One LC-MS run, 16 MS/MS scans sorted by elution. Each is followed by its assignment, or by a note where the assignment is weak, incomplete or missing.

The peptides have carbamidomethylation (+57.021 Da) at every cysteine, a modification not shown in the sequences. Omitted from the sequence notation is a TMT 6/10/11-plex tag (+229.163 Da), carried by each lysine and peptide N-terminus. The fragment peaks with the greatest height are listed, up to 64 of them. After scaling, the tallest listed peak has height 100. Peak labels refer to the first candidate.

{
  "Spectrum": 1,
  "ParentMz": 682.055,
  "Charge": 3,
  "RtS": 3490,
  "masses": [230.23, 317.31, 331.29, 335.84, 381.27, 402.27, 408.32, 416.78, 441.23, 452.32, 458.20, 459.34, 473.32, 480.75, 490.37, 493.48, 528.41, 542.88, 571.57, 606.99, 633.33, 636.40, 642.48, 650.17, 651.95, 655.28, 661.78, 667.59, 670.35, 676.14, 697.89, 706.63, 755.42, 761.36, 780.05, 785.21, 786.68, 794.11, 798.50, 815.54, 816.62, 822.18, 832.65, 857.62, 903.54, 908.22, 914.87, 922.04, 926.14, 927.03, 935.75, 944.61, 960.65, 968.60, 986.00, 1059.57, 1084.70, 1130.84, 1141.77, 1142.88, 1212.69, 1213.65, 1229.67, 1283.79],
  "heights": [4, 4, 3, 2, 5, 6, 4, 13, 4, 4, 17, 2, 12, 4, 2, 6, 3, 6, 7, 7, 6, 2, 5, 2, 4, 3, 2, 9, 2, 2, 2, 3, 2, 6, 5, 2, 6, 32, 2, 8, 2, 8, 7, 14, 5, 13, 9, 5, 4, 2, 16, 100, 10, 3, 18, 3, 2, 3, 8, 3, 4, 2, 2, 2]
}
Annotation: y3 458.20, y4 815.54, y4++ 408.32, y6++ 493.48, y7 1084.70, y7++ 542.88, y8 1141.77, y8++ 571.57, y10 1283.79, y10++ 642.48, y11++ 706.63, y12++ 786.68, y13++ 822.18, y14++ 857.62, b1 331.29, b2 402.27, b3 473.32, b4 633.33, b5 761.36, b6++ 416.78, b7 903.54, b7++ 452.32, b8 960.65, b8++ 480.75, b9 1059.57, b11 1229.67, b12++ 794.11, b14++ 935.75, y3-NH3 441.23, y4-NH3 798.50, y6-NH3 968.60, y3 isotope 459.34, y4 isotope 816.62, y8 isotope 1142.88
Assignment: TAACQAAGVAVKPWR 0.99
Molecular formula: C85[13C]8H152N24[15N]2O23S
Intensity explained: 50%
Measured neutral mass: 2043.143 Da
Order not fixed by the main ion series: A10-V11, P13-W14

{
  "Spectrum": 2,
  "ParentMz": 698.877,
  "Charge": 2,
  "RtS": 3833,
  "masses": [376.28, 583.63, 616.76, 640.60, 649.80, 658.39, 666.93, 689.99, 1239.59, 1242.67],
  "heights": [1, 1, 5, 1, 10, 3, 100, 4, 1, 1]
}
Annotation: y1 376.28, precursor-H2O++ 689.99
Assignment: NWM[+15.9949]CLAK 0.40
Measured neutral mass: 1395.739 Da

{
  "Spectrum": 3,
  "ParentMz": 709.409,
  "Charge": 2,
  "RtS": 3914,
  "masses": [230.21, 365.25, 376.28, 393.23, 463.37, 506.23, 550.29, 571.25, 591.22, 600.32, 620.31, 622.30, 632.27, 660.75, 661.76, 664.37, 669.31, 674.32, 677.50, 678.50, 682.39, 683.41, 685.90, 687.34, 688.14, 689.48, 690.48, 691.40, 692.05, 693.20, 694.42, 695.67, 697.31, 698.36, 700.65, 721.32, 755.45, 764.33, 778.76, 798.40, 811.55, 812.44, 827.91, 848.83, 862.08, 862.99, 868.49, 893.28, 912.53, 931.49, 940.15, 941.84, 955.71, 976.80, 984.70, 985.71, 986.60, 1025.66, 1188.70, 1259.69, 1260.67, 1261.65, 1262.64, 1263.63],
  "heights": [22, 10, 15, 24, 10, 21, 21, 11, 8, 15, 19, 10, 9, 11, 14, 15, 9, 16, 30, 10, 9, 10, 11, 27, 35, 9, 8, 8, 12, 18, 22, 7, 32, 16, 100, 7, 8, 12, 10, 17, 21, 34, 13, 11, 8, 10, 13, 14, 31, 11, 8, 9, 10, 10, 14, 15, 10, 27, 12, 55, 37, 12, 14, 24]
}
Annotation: y1 376.28, y2 463.37, y3 550.29, y4 697.31, y5 798.40, y6 912.53, y7 1025.66, b1 393.23, b2 506.23, b3 620.31, b4 721.32, b5 868.49, a1 365.25, precursor-H2O++ 700.65, y4 isotope 698.36
Assignment: YLNTFSSK 0.99
Molecular formula: C60[13C]8H106N12[15N]2O18
Intensity explained: 33%
Measured neutral mass: 1416.803 Da
Order not fixed by the main ion series: none

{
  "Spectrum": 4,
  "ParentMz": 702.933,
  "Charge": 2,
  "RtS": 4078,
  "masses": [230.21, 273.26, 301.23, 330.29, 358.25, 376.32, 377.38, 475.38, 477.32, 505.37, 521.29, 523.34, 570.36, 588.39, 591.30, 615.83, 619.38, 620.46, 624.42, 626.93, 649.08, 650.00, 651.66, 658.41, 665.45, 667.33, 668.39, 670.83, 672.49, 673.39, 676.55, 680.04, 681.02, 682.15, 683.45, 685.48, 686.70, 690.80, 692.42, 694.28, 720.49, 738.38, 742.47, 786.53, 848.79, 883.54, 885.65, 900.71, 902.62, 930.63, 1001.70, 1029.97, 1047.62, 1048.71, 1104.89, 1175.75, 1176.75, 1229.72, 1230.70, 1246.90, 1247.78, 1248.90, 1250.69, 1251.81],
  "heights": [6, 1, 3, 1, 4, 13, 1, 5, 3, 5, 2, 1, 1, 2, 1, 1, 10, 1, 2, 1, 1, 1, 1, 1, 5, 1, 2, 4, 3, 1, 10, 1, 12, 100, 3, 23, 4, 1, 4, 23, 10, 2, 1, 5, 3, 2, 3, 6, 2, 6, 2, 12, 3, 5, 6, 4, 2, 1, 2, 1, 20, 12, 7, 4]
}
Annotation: y1 376.32, y2 475.38, y4 685.48, y5 786.53, y6 900.71, y7 1047.62, b1 301.23, b2 358.25, b3 505.37, b4 619.38, b5 720.49, b7 930.63, y6-NH3 883.54, a3 477.32, a5 692.42, precursor-H2O++ 694.28, y1 isotope 377.38, b4 isotope 620.46
Assignment: AGFNTPLVK 0.99
Molecular formula: C60[13C]8H111N13[15N]2O16
Intensity explained: 33%
Measured neutral mass: 1403.851 Da
Order not fixed by the main ion series: P6-L7

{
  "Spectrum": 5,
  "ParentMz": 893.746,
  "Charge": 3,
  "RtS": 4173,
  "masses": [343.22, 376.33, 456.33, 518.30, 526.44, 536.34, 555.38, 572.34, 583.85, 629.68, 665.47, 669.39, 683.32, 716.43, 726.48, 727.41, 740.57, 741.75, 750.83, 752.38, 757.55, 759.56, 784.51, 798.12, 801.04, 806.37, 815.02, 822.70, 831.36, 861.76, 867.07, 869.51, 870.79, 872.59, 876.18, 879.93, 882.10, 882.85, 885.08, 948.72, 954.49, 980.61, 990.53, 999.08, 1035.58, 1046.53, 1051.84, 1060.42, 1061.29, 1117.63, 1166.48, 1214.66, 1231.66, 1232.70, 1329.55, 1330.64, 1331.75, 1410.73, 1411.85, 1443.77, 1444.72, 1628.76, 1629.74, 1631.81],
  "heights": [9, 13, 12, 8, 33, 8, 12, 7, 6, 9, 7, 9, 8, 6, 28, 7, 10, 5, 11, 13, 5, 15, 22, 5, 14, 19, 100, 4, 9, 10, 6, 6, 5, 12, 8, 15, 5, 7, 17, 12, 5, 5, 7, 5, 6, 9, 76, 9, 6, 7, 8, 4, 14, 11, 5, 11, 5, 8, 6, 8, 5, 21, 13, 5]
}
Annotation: y1 376.33, y2 536.34, y3 683.32, y4 784.51, y6 954.49, y7 1051.84, y7++ 526.44, y11++ 757.55, b4 716.43, b5 831.36, b7 1035.58, b8 1166.48, b8++ 583.85, b9 1329.55, b11++ 750.83, b12 1628.76, b12++ 815.02, b15++ 948.72, b16++ 999.08, b12 isotope 1629.74
Assignment: MHSMN[+0.9840]GFMYGNQPGLTM[+15.9949]CK 0.95
Molecular formula: C108[13C]8H181N27[15N]2O33S5
Intensity explained: 48%
Measured neutral mass: 2678.216 Da
Order not fixed by the main ion series: M1-M4, G6-F7, G10-N11, G14-L15

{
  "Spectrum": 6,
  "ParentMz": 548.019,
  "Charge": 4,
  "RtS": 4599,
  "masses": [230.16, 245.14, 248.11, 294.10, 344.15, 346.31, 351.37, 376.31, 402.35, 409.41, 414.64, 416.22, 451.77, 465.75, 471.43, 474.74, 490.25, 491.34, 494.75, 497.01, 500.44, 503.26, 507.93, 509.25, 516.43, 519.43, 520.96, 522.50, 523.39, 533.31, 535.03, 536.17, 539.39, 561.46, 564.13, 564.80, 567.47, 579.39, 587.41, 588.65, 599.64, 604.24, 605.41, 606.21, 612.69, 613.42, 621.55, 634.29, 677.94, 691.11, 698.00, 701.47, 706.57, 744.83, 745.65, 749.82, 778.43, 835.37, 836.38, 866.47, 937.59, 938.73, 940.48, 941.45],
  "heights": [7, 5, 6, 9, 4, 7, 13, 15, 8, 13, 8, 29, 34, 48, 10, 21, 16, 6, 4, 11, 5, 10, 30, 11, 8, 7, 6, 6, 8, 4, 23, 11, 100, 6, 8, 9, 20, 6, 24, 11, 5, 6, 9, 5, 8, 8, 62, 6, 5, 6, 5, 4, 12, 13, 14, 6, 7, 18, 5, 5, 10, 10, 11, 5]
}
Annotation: y1 376.31, y2 490.25, y3 604.24, y4 701.47, y4++ 351.37, y6++ 507.93, y8++ 621.55, y9++ 677.94, y10++ 706.57, y11++ 749.82, b2 503.26, b3 634.29, b6 835.37, b7++ 474.74, b11++ 744.83, b7-H2O++ 465.75, y2 isotope 491.34
Assignment: LCMGSGLNLCEPNNK, carrying an aluminium ion in place of three protons (+23.958 Da) at an undetermined site 0.90
Measured neutral mass: 2188.047 Da

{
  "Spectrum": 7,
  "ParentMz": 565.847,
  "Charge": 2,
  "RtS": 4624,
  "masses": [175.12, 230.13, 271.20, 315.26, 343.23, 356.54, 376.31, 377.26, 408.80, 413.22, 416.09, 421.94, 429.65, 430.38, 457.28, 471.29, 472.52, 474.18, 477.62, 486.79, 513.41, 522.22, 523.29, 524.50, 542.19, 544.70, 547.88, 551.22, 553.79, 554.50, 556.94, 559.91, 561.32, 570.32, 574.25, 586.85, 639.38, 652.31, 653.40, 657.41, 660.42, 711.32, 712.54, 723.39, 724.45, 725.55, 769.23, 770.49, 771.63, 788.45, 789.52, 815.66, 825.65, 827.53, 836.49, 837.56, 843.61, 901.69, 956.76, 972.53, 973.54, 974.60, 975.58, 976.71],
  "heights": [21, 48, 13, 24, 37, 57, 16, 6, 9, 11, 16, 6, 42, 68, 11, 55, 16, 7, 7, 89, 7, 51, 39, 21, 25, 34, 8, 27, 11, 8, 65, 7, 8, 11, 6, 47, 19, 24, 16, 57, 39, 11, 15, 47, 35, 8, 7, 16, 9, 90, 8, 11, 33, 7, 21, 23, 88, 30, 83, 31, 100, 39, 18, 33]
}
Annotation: y1 175.12, y3 474.18, y4 561.32, y5 660.42, y6 788.45, b1 343.23, b2 471.29, b3 570.32, b4 657.41, b5 843.61, y2-NH3 271.20, y3-NH3 457.28, b4-H2O 639.38, a1 315.26, precursor-H2O++ 556.94, y6 isotope 789.52
Assignment: IQVSWLR 0.99
Molecular formula: C50[13C]4H88N13[15N]O12
Intensity explained: 30%
Measured neutral mass: 1129.679 Da
Order not fixed by the main ion series: none

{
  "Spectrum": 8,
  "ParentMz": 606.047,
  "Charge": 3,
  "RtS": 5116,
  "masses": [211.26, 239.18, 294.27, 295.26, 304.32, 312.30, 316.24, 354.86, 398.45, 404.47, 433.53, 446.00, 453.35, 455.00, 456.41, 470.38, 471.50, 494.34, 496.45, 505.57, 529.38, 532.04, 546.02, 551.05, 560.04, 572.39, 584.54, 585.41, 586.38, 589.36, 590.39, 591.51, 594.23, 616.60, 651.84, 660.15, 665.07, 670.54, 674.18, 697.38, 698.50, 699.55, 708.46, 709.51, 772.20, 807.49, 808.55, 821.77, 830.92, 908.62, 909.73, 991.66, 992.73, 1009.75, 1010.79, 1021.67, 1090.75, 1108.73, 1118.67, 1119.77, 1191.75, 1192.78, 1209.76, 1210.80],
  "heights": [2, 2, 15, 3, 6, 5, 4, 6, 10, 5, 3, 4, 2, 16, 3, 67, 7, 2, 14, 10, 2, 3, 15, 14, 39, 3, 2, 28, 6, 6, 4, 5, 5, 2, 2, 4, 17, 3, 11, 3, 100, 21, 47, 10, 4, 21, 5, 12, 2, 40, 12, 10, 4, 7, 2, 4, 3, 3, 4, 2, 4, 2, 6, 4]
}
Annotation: y4 470.38, y5++ 304.32, y6 708.46, y6++ 354.86, y7 807.49, y7++ 404.47, y9 1021.67, y10 1118.67, y10++ 560.04, y11++ 616.60, b2 456.41, b3 585.41, b4 698.50, b5++ 398.45, b7 1009.75, b7++ 505.57, b8 1108.73, b9 1209.76, b10++ 674.18, b12++ 772.20, b13++ 821.77, y4-NH3 453.35, y5-H2O 589.36, y10-H2O++ 551.05, b7-H2O 991.66, b7-H2O++ 496.45, b8-H2O 1090.75, b8-H2O++ 546.02, b9-H2O 1191.75, b10-H2O++ 665.07, a4 670.54, b6 or y8 908.62, y4 isotope 471.50, b3 isotope 586.38, b4 isotope 699.55, y6 isotope 709.51, y7 isotope 808.55, b7-H2O isotope 992.73, b7 isotope 1010.79, y10 isotope 1119.77, b9-H2O isotope 1192.78, b9 isotope 1210.80
Assignment: LLEIPLTVTHPVVR 0.99
Molecular formula: C82[13C]4H147N20[15N]O21
Intensity explained: 85%
Measured neutral mass: 1815.119 Da
Order not fixed by the main ion series: L1-L2, L6-T7, P11-V12

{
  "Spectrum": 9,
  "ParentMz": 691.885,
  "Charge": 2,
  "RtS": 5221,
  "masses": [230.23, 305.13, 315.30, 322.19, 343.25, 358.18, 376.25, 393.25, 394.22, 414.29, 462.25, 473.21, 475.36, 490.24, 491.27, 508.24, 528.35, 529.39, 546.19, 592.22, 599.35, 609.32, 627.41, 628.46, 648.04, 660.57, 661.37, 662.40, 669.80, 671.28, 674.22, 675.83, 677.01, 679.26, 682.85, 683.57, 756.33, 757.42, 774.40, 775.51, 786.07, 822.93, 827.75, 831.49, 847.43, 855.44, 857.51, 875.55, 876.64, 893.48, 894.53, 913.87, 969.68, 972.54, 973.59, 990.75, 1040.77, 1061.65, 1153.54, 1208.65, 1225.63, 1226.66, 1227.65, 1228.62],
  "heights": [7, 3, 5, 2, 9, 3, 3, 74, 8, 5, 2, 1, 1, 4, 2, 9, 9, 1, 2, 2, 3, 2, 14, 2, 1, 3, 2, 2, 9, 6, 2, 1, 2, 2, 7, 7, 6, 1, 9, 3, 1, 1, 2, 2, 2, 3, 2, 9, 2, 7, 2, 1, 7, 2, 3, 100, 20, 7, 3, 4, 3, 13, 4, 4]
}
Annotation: y2 322.19, y3 393.25, y4 508.24, y6 756.33, y7 855.44, b1 343.25, b2 414.29, b3 528.35, b4 627.41, b5 774.40, b6 875.55, b7 990.75, b8 1061.65, b9 1208.65, y3-NH3 376.25, y4-H2O 490.24, b6-H2O 857.51, b7-H2O 972.54, b7-NH3 973.59, a1 315.30, a4 599.35, precursor-H2O++ 682.85, y3 isotope 394.22, b3 isotope 529.39, b4 isotope 628.46, b5 isotope 775.51, b6 isotope 876.64
Assignment: IANVFTN[+0.9840]AFR 0.99
Molecular formula: C61[13C]4H100N15[15N]O17
Intensity explained: 69%
Measured neutral mass: 1381.755 Da
Order not fixed by the main ion series: none

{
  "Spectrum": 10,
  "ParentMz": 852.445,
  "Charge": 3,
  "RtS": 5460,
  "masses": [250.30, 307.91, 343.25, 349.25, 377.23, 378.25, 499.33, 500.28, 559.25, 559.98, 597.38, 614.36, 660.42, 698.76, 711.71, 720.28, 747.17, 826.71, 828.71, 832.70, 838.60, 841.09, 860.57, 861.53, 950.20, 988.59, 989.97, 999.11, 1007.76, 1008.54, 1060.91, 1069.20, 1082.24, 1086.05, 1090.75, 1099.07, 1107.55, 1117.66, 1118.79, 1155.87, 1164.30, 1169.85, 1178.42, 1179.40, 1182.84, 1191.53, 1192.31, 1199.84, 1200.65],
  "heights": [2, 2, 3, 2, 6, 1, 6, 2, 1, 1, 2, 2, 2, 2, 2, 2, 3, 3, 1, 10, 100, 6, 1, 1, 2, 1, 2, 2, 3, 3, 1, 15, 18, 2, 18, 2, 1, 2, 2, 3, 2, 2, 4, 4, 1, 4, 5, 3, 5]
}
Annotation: y3 343.25, y4 499.33, y4++ 250.30, b1 377.23, b4 660.42, b18++ 1155.87, a1 349.25, a6 832.70, b1 isotope 378.25, y4 isotope 500.28
Assignment: FPSVSLQEASSFFQ[+0.9840]RDRPAR 0.80
Measured neutral mass: 2554.313 Da

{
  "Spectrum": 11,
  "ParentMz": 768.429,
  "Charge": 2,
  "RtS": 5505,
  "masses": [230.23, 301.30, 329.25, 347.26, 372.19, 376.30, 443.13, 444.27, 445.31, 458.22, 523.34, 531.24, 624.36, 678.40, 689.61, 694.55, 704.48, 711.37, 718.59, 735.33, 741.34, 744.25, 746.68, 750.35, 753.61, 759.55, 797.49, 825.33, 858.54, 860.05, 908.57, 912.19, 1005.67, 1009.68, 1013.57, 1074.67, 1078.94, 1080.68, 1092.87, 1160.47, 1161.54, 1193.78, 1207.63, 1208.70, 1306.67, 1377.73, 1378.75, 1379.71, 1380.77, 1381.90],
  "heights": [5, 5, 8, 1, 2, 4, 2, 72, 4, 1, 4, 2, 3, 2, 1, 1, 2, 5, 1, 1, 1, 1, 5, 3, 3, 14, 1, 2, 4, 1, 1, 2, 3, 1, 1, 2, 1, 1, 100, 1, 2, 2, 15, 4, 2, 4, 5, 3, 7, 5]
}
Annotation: y1 376.30, y2 523.34, y3 624.36, y4 711.37, y5 858.54, y6 1005.67, y8 1207.63, b1 329.25, b2 444.27, b4 678.40, b5 825.33, b7 1013.57, y7-H2O 1074.67, a1 301.30, precursor-H2O++ 759.55, b2 isotope 445.31, y8 isotope 1208.70
Assignment: VN[+0.9840]SFFSTFK 0.99
Molecular formula: C68[13C]8H112N12[15N]2O19
Intensity explained: 46%
Measured neutral mass: 1534.843 Da
Order not fixed by the main ion series: none

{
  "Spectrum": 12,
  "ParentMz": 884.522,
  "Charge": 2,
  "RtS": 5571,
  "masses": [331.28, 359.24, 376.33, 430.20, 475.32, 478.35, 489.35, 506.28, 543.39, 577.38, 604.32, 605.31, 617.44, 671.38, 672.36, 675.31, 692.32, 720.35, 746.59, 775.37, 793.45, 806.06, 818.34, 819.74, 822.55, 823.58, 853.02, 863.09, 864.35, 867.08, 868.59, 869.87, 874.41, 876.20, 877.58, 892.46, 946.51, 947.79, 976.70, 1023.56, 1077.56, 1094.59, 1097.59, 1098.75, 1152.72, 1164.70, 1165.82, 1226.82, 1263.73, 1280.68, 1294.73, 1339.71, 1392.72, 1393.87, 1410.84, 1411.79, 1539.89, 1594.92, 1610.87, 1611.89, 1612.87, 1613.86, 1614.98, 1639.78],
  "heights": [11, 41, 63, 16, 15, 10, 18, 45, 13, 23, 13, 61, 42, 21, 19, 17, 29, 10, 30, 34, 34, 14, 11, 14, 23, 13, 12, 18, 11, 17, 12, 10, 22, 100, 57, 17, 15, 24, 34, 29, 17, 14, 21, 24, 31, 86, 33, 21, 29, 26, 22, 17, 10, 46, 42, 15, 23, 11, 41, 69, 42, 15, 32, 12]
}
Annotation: y1 376.33, y2 475.32, y3 604.32, y4 675.31, y5 822.55, y7 1097.59, b2 430.20, b3 543.39, b4 671.38, b5 818.34, b6 946.51, b8 1164.70, b10 1392.72, y5 isotope 823.58, b8 isotope 1165.82
Assignment: SILQFQFAEVK 0.99
Molecular formula: C78[13C]8H136N16[15N]2O21
Intensity explained: 21%
Measured neutral mass: 1767.029 Da
Order not fixed by the main ion series: S1-I2

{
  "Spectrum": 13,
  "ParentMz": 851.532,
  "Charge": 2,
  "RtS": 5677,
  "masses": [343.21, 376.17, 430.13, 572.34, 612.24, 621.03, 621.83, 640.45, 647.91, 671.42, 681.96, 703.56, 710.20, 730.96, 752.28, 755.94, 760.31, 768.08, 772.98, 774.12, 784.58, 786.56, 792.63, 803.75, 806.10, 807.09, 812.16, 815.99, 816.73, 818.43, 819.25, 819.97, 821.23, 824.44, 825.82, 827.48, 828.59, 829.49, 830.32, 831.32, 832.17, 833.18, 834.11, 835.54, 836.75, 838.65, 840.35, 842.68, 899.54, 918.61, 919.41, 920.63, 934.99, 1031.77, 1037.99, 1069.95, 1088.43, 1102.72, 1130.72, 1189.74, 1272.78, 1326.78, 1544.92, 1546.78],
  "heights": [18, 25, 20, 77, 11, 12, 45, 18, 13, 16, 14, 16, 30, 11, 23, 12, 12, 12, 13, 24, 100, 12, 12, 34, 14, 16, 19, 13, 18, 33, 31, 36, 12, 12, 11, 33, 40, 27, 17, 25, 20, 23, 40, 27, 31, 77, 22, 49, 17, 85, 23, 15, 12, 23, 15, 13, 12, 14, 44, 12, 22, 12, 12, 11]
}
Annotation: y1 376.17, y3 572.34, y4 671.42, y5 784.58, y6 899.54, y9 1272.78, b1 343.21, b2 430.13, b4 640.45, b5 803.75, b6 918.61, b7 1031.77, b8 1130.72, b10 1326.78, precursor-H2O++ 842.68, b6 isotope 919.41
Assignment: LSPIYN[+0.9840]LVPVK 0.99
Molecular formula: C76[13C]8H138N14[15N]2O20
Intensity explained: 37%
Measured neutral mass: 1701.049 Da
Order not fixed by the main ion series: P3-I4, P9-V10

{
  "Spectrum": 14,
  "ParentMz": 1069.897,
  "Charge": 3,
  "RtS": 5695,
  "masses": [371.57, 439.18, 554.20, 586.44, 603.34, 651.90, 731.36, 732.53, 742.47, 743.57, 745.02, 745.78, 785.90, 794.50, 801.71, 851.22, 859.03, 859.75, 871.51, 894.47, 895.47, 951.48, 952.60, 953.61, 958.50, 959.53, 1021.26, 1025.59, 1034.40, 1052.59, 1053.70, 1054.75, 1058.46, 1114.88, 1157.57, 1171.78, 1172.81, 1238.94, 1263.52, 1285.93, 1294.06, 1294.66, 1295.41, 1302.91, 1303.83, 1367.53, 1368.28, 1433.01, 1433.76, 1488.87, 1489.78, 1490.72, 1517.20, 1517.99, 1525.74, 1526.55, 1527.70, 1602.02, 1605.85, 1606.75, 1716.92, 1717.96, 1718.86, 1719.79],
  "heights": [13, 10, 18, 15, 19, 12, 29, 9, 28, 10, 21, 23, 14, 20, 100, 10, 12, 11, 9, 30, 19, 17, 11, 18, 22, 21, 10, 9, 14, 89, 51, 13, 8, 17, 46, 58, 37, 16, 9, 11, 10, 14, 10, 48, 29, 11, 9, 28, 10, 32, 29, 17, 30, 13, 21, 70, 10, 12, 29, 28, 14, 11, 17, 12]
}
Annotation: y4 742.47, y5 871.51, y6 958.50, y9 1171.78, y9++ 586.44, y10++ 651.90, y11 1488.87, y11++ 745.02, y12 1602.02, y12++ 801.71, y13 1716.92, y13++ 859.03, y19++ 1157.57, y20++ 1238.94, y22++ 1367.53, y23++ 1433.01, b3 603.34, b4 731.36, b5 894.47, b6 951.48, b7 1052.59, b9 1263.52, b12 1605.85, b13 1718.86, b23++ 1517.20, b12-H2O++ 794.50, b13-H2O++ 851.22, y21++ or y10 1302.91, b4 isotope 732.53, y4 isotope 743.57, b5 isotope 895.47, b6 isotope 952.60, b7 isotope 1053.70, y9 isotope 1172.81, y11 isotope 1489.78, b12 isotope 1606.75, y13 isotope 1717.96, b13 isotope 1719.79
Assignment: LMEQYGTPNNIDIWMGGVSEPLKR with an M+1 precursor 0.99
Molecular formula: C137[13C]8H230N34[15N]2O41S2
Intensity explained: 70%
Measured neutral mass: 3206.669 Da (M+1 peak)
Order not fixed by the main ion series: P8-N9, N10-I11, G16-V18, P21-K23

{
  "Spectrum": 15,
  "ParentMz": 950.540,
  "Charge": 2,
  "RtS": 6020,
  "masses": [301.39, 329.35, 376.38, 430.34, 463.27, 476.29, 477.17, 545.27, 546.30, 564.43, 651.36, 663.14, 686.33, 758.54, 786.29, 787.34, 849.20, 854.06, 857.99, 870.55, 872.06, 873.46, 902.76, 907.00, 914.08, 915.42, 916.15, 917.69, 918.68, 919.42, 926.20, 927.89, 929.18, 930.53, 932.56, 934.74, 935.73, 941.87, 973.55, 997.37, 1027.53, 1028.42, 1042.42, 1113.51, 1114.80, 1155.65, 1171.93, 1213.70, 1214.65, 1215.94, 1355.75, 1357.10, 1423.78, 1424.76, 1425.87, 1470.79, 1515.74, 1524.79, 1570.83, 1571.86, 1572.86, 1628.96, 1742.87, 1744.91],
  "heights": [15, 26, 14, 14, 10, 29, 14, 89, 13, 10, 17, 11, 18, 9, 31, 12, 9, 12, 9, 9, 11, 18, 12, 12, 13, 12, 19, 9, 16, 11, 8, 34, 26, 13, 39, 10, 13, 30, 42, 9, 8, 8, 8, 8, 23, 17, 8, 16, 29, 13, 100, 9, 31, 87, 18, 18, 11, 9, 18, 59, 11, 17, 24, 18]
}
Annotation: y1 376.38, y2 463.27, y3 564.43, y4 651.36, y7 1042.42, y8 1155.65, y10 1355.75, y11 1470.79, b2 430.34, b3 545.27, b7 973.55, b12 1524.79, precursor-H2O++ 941.87
Assignment: SIN[+0.9840]SILDYISTSK 0.99
Molecular formula: C79[13C]8H144N16[15N]2O28
Intensity explained: 29%
Measured neutral mass: 1899.065 Da
Order not fixed by the main ion series: S1-I2, S4-I5, Y8-I9

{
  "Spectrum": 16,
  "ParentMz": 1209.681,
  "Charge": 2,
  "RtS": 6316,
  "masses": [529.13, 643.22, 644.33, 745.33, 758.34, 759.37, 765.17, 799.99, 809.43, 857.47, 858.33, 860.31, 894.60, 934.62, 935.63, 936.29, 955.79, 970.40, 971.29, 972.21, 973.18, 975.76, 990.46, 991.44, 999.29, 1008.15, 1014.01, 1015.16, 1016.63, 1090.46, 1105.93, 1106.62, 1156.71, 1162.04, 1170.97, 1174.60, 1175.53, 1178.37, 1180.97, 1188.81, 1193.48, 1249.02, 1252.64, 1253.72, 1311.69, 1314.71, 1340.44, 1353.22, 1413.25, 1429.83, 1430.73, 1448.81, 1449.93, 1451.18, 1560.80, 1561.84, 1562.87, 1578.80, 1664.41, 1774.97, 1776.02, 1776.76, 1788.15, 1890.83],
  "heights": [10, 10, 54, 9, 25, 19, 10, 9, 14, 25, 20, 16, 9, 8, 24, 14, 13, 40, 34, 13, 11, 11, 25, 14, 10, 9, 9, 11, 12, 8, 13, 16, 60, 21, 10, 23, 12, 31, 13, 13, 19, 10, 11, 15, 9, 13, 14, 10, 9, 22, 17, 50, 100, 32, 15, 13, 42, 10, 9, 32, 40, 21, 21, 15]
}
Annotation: y6 990.46, y8 1252.64, y10 1448.81, y11 1561.84, y13 1774.97, b4 644.33, b5 758.34, b6 857.47, b7 970.40, y4-H2O 745.33, y6 isotope 991.44, y13 isotope 1776.02
Assignment: ISVN[+0.9840]NVLPVFDNLMQQK 0.90; alternatively ISVNN[+0.9840]VLPVFDNLMQQK 0.10
The fragments leave the site open.
Molecular formula: C103[13C]8H182N24[15N]2O31S
Intensity explained: 27%
Measured neutral mass: 2417.347 Da
Order not fixed by the main ion series: I1-N4, P8-V9, F10-D11, N12-K17

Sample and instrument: Derived from Homo sapiens. BALF supernatant filtered, concentrated, albumin/IgG depleted, acetone precipitated, FASP trypsin digestion, TMT 10-plex labelling, pooled, C18 StageTip high-pH fractionation (10 fractions); nanoLC C18, Orbitrap Fusion Lumos, positive DDA SPS-MS3. Sample details: material: bronchoalveolar lavage fluid supernatant; mixed groups: active TB pretreatment and end of treatment in one TMT set; extract: albumin and IgG depleted, C18 StageTip fractionated peptides; fraction: fraction 8. The protease used was trypsin. Fragmentation was carried out by CID, with Orbitrap Fusion Lumos as the instrument. The fragment scans are low resolution (about ±0.5 m/z).